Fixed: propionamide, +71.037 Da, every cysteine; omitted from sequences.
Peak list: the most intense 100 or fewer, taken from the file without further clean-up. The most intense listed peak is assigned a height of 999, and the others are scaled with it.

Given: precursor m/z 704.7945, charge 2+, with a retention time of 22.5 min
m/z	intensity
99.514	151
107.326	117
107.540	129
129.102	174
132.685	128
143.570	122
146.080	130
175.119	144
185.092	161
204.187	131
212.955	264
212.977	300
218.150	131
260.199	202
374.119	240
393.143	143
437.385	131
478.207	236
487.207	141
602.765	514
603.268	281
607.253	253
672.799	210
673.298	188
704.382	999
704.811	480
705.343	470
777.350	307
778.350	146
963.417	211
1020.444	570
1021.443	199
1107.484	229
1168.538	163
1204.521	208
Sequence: M(+15.99)GPSGGEGLECER
Conf.: 0.99
Other candidates: none
Cleavages seen: 8 of 12 | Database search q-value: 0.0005 | Protein: LIM and SH3 domain protein 1 (LASP1, Q3B7M5) | Protein's organism: Bos taurus | Measured neutral mass: 1407.574 Da | Order not fixed by the main ion series: M1-G2, G6-E7, G8-L9, C11-E12
Labelled peaks: y1 (175.119) | internal-PS (185.092) | y3 (478.207) | y11 2+ (602.765) | y11 2+ 13C (603.268) | y4 (607.253) | precursor-CH4SO 2+ (672.799) | precursor-CH4SO 2+ 13C (673.298) | y6 (777.350) | y6 13C (778.350) | y8 (963.417) | y9 (1020.444) | y9 13C (1021.443) | y10 (1107.484) | y11 (1204.521)

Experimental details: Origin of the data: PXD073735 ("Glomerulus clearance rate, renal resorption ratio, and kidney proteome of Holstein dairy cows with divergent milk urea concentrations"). The sample derives from Bos taurus. Recorded for this sample: strain: German Holstein; material: kidney cortex and medulla; medium: total mixed ration, 15% crude protein. The peptides come from proteins digested with trypsin. Measurements were performed with Q Exactive HF as the instrument.